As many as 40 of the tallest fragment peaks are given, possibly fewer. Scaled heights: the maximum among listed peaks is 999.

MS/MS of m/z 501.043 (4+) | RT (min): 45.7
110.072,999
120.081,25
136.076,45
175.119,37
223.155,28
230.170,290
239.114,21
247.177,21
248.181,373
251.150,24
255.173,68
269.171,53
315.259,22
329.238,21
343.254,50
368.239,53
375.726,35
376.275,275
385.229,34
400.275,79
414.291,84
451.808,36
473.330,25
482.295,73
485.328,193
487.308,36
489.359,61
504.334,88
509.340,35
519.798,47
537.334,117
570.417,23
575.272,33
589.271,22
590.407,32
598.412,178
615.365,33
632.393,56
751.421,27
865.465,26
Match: (+229.16)-IAAIHIDPATHQQK(+229.16)
Estimated confidence: 99%
PTMs: a TMT 6/10/11-plex tag on the N-terminus and a TMT 6/10/11-plex tag on K14; Elemental formula: C84[13C]8H151N23[15N]2O24; Intensity explained: 69%; From protein: Fatty acid synthase (FASN, F7DDN1); Residues the ladder does not order: I6-D7, P8-T10
Identified fragments: 376.275 is y(1); 504.334 is y(2); 632.393 is y(3); 385.229 is y(4)^2; 519.798 is y(7)^2; 343.254 is b(1); 414.291 is b(2); 485.328 is b(3); 598.412 is b(4); 368.239 is b(5)^2; 482.295 is b(7)^2; 487.308 is y(2)-17; 615.365 is y(3)-17; 315.259 is a(1); 570.417 is a(4); 223.155 is internal IH-28; 239.114 is internal TH; 251.150 is internal IH; 110.072 is immonium H; 230.170 is cleaved tag

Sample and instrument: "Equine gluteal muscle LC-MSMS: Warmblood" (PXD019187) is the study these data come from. Source organism: Equus caballus. Recorded for this sample: strain: Warmblood; material: gluteus medius muscle; mixed groups: myofibrillar myopathy and control horses in one TMT10 set; extract: RIPA buffer protein extract, tryptic peptides. Protein digestion was performed with trypsin. Recorded on Q Exactive HF.